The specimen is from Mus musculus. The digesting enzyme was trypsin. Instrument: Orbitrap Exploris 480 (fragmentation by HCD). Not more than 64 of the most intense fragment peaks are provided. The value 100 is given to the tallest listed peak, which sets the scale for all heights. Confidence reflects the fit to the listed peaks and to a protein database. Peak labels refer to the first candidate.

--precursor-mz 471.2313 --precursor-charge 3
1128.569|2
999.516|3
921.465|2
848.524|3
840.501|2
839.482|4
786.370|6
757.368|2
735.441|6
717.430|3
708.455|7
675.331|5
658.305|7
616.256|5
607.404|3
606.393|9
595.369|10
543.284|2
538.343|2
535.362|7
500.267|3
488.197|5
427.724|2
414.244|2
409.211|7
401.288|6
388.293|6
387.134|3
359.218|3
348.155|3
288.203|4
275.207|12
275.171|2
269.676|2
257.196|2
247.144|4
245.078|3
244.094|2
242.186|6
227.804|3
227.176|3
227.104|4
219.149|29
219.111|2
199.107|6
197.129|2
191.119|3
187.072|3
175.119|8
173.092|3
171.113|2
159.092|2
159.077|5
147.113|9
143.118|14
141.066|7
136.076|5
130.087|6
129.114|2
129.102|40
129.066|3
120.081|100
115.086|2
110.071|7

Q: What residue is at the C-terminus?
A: R, that is, arginine.

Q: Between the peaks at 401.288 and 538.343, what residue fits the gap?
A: The gap comes to 137.055. The residue that fits is histidine (H), residue mass 137.059.

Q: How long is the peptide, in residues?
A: Number of residues: 12.

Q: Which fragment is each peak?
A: 175.119 is y1 | 288.203 is y2 | 401.288 is y3 | 538.343 is y4 | 269.676 is y4++ | 595.369 is y5 | 708.455 is y6 | 839.482 is y7 | 999.516 is y8 | 500.267 is y8++ | 1128.569 is y9 | 409.211 is y10+++ | 187.072 is b2 | 159.077 is a2 | 110.071 is imm(H) | 129.114 is imm(R)

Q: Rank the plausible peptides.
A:
- ADPEC[+57.0215]MLGHLLR (99%)